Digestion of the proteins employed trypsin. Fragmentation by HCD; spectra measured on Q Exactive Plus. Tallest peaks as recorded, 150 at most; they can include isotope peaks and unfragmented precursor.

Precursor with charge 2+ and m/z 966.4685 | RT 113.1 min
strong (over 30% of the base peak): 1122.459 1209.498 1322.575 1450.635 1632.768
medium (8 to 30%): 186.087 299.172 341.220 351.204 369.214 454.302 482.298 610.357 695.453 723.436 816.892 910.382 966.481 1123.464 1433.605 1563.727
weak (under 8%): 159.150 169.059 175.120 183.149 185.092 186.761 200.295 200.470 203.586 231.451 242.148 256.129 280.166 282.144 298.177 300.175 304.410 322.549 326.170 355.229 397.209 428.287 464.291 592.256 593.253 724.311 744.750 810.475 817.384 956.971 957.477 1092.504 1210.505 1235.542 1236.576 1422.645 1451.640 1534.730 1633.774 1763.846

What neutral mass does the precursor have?
1930.922 Da, i.e. (m/z − 1.00728) × 2.

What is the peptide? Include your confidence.
APSLLQLSPDWTSNSC(+57.02)R - confident

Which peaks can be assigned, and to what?
175.12: y1
185.09: int(PS)
242.15: int(LQ)
256.13: b3
280.17: int(PSL-H2O)
298.18: int(PSL)
341.22: a4
351.20: b4-H2O
369.21: b4
454.30: a5
464.29: b5-H2O
482.30: b5
610.36: b6
723.44: b7
724.31: y6
810.48: b8
910.38: y7
957.48: prec-H2O 2+
1122.46: y9
1123.46: y9 iso1
1209.50: y10
1210.51: y10 iso1
1322.58: y11
1433.61: y12-NH3
1450.64: y12
1451.64: y12 iso1
1563.73: y13
1763.85: y15